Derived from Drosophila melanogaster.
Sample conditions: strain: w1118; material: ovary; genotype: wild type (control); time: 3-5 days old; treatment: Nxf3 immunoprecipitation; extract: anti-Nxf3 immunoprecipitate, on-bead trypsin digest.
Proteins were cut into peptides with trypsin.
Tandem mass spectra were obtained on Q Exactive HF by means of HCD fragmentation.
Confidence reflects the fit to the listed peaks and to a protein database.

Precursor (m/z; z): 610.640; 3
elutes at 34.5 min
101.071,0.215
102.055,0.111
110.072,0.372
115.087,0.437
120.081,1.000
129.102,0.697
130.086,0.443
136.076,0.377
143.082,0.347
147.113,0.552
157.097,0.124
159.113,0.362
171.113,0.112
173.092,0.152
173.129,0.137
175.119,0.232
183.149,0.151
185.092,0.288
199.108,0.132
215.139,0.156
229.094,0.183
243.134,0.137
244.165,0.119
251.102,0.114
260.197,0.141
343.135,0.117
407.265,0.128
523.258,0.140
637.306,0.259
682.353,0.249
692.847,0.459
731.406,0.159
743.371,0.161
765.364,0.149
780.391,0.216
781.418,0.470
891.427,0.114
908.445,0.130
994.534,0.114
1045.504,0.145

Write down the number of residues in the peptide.
A total of 17 residues.

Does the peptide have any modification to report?
Negative.

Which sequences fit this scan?
  AATTTPLEHQGNSDFLK, secure, 99%

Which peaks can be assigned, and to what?
Imm-Q at 101.07, Imm-E at 102.06, Imm-H at 110.07, a2 at 115.09, Imm-F at 120.08, y1-H2O at 129.10, y1-NH3 at 130.09, b2 at 143.08, y1 at 147.11, TP-CO internal at 171.11, AT internal at 173.09, TP internal at 199.11, LE-CO internal at 215.14, LE internal at 243.13, y2 at 260.20, y3 at 407.27, y9(2+) at 523.26, y12(2+) at 692.85, y13(2+) at 743.37, y7 at 780.39, y8-NH3 at 891.43, y8 at 908.45, y9 at 1045.50

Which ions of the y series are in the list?
y1, y2, y3, y7, y8, y9, y12 and y13.

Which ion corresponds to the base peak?
For m/z 120.081, the assignment is Imm-F: the immonium ion of phenylalanine.

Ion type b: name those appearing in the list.
b2.

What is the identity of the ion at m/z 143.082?
m/z 143.082: b2, the first 2 residues (AA), charge 1+.